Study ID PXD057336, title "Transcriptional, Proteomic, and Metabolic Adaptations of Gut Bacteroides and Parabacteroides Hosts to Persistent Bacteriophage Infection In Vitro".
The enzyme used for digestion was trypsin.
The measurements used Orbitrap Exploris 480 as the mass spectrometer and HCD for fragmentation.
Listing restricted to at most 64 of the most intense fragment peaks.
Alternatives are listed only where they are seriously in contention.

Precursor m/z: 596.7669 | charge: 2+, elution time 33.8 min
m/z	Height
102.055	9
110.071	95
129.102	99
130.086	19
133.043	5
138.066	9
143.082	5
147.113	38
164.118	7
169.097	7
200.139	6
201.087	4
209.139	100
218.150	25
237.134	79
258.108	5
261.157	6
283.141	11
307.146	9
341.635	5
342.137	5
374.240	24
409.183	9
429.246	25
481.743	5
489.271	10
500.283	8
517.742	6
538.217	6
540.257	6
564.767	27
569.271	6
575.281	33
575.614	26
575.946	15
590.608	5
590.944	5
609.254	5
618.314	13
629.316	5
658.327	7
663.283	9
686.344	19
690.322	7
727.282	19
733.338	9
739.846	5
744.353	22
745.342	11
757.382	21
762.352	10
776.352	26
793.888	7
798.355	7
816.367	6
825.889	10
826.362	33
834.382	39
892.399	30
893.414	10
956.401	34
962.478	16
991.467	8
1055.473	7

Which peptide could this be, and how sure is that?
  HVSM(ox)IAC(cam)AC(cam)K, firm, 99%

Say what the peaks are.
* 110.071 = imm. H
* 129.102 = y_1-H2O
* 130.086 = y_1-NH3
* 133.043 = imm. C(cam)
* 147.113 = y_1
* 209.139 = a_2
* 237.134 = b_2
* 307.146 = y_2
* 538.217 = y_4
* 564.767 = parent-CH4SO^2+
* 609.254 = y_5
* 956.401 = y_8
* 1055.473 = y_9

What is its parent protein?
3-dehydroquinate dehydratase (aroQ, Q8A3W2, Bacteroides thetaiotaomicron), residues 109 to 118; it is shared, with other genes numbering 2.

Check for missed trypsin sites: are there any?
No.

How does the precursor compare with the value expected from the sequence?
The theoretical m/z is 596.7672, which gives an error of -0.5 ppm.

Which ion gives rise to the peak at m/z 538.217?
The peak at m/z 538.217 belongs to y_4, i.e. the last 4 residues (CACK), charge 1+.